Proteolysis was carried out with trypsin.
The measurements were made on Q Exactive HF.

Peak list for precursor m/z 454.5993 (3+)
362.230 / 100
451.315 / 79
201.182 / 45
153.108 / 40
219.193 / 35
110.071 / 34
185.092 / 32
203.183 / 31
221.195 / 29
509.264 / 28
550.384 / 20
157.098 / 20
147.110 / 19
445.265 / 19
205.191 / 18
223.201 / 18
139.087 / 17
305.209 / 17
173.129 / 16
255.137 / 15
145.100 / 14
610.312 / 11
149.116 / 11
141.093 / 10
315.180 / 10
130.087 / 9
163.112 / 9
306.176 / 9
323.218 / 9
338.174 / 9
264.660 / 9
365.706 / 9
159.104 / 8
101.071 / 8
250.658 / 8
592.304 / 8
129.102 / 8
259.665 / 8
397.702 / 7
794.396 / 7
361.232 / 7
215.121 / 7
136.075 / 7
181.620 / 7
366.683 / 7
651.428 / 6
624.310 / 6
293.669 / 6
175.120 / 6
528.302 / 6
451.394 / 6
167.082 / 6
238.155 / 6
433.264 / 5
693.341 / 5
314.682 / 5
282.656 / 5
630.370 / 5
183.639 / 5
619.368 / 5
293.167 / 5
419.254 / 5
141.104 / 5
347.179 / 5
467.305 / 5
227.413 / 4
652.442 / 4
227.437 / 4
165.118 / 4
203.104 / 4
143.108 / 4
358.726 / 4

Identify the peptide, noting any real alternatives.
#1 (itraq8)-GM(ox)TTTVK(itraq8) (confidence 99%)

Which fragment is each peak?
305.209 [whole tag], 362.230 [b1], 433.264 [p-64^3], 445.265 [b2-64], 451.315 [y1], 509.264 [b2], 550.384 [y2], 592.304 [b3-18], 610.312 [b3], 651.428 [y3], 693.341 [b4-18], 794.396 [b5-18]

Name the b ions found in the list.
b1, b2 and b3.

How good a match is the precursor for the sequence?
Theoretical m/z = 454.6021, thus error = -6.2 ppm.

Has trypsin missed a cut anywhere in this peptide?
It has none.

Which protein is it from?
Complement factor H (CFH, A0A452FF76), residues 822 to 828.